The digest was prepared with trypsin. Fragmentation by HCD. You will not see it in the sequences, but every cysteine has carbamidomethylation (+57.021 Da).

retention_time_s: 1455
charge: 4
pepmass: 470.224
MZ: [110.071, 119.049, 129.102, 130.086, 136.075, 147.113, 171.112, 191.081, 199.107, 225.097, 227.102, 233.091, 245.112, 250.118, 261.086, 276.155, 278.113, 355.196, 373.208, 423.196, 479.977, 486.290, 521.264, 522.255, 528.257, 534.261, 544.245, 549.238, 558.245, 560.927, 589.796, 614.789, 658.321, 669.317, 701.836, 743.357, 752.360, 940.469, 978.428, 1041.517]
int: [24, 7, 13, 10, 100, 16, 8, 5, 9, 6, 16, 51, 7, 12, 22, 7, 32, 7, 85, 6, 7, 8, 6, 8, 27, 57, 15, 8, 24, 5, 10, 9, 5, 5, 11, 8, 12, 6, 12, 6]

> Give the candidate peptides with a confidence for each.
  YNPTSHHTTTDHIPEK, probability 0.99

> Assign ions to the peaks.
mz,ion
147.113,y(1)
276.155,y(2)
373.208,y(3)
486.290,y(4)
940.469,y(8)
1041.517,y(9)
521.264,y(9)²⁺
589.796,y(10)²⁺
658.321,y(11)²⁺
701.836,y(12)²⁺
752.360,y(13)²⁺
534.261,y(14)³⁺
278.113,b(2)
129.102,y(1)-H2O
130.086,y(1)-NH3
355.196,y(3)-H2O
743.357,y(13)-H2O²⁺
261.086,b(2)-NH3
250.118,a(2)
171.112,internal PT-CO
199.107,internal PT
225.097,internal SH
227.102,internal PE
423.196,internal PTSH
110.071,imm(H)
136.075,imm(Y)

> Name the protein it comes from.
Inhibitor of growth protein 3 (ING3, Q9NXR8), residues 149 to 164.

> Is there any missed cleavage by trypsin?
There are none.